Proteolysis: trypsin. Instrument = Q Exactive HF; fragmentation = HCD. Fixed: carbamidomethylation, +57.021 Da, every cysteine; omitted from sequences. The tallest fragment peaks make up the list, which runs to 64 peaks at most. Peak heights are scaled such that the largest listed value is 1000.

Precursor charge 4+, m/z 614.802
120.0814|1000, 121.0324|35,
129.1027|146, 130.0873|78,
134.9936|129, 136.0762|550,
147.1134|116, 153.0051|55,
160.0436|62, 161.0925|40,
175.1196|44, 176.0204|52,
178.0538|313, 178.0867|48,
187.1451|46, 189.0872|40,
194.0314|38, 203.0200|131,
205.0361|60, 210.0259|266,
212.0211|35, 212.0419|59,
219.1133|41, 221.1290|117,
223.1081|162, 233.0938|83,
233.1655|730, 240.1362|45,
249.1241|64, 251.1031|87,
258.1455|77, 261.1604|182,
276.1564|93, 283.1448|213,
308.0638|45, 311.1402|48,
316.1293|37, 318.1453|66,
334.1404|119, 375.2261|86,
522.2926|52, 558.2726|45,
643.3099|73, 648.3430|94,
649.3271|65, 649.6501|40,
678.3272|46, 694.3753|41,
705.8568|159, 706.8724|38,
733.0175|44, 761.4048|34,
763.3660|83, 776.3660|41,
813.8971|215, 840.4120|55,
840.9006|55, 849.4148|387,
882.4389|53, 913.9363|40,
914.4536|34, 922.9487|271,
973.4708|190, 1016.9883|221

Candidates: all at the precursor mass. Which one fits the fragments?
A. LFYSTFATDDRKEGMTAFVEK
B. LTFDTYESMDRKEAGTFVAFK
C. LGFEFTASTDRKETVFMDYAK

A.

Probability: 99%
Peak annotations:
mz,ion
120.08,imm. F
129.10,y1-H2O
130.09,y1-NH3
136.08,imm. Y
147.11,y1
161.09,int. ST-CO
189.09,int. ST
219.11,int. FA
221.13,int. TF-CO
223.11,int. YS-CO
233.09,int. MT
233.17,a2
249.12,int. TF
251.10,int. YS
258.15,y2-H2O
261.16,b2
276.16,y2
283.14,int. FY-CO
311.14,int. FY
375.23,y3
522.29,y4
648.34,y11++
678.33,y18+++
694.38,y6
705.86,y12++
763.37,y13++
813.90,y14++
840.41,y15-H2O++
840.90,y15-NH3++
849.41,y15++
882.44,y8
913.94,y16-H2O++
922.95,y16++
973.47,y17++
1016.99,y18++